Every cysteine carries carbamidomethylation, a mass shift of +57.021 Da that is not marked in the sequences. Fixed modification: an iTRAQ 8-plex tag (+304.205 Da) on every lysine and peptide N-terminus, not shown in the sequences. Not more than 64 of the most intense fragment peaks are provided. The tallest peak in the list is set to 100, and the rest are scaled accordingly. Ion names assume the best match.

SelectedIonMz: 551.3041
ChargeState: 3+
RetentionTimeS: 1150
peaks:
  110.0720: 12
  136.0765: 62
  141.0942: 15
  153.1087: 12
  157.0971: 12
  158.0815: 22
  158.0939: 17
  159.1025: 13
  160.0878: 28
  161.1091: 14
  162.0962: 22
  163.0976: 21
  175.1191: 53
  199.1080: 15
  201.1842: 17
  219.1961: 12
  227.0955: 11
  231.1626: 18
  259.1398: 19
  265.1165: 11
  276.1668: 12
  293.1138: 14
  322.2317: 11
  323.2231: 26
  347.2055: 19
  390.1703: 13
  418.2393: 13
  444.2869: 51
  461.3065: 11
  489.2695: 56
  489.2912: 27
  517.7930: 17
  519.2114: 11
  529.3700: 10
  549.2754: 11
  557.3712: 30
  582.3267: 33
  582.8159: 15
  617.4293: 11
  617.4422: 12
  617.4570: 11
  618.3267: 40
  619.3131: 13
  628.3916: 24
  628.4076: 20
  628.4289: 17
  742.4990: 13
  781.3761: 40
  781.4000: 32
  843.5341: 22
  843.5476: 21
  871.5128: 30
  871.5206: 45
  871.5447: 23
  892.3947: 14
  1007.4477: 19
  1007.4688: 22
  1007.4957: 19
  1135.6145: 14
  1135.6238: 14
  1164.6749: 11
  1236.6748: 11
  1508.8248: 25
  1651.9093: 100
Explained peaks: y1 = 175.1191 | y2 = 276.1668 | y3 = 347.2055 | y4 = 418.2393 | y5 = 489.2695 | y6 = 618.3267 | y7 = 781.3761 | y9 = 1007.4688 | b1 = 461.3065 | b1^2 = 231.1626 | b3^2 = 323.2231 | b4 = 742.4990 | b5 = 871.5206 | b6^2 = 517.7930 | b7^2 = 582.3267 | y1-17 = 158.0939 | y2-17 = 259.1398 | b2-17 = 557.3712 | b3-17 = 628.4076 | a3 = 617.4422 | a5 = 843.5341 | precursor = 1651.9093 | EY-28 internal = 265.1165 | EY internal = 293.1138 | PEYE internal = 519.2114 | imm Y = 136.0765
Plausible peptides:
#1 RLAPEYEAAATR (very strong)
Mods: only the fixed ones
Error: -5.5 ppm
Bonds covered: 10 of 11
Protein match: Protein disulfide-isomerase (PDIA3, A0ABI8ACP4)
Position in protein: 62-73
Precursor neutral mass: 1650.890 Da
Order taken from the database: L2-A3

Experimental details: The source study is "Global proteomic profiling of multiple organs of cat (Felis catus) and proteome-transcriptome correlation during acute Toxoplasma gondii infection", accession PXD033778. Taxon: Felis catus. Conditions of this sample: time: 7 days post-infection. Digestion: trypsin. Mass spectrometer: TripleTOF 5600.